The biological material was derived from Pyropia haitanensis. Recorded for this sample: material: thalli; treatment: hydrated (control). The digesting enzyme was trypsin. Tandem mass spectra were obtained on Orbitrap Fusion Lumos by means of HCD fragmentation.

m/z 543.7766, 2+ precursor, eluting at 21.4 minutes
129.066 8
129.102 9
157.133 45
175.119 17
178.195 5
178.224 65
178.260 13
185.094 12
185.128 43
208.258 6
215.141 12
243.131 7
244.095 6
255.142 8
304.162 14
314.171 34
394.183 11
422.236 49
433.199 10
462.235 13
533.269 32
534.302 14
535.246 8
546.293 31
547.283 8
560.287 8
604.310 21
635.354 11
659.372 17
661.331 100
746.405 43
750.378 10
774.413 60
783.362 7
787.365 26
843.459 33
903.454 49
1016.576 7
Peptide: AGDPSILEER (0.99)
PTMs: none | Chemical formula: C45H75N13O18 | Precursor error: +3.1 ppm | Explained intensity: 25% | Bond coverage: 7 of 9 | Specificity: one end was not made by the enzyme | Residues whose order the peaks leave open: A1-G2, L7-E8
Fragment annotation: {"175.12": "y1", "304.16": "y2", "546.29": "y4", "659.37": "y5", "746.41": "y6", "843.46": "y7", "422.24": "y7++", "129.07": "b2", "244.10": "b3"}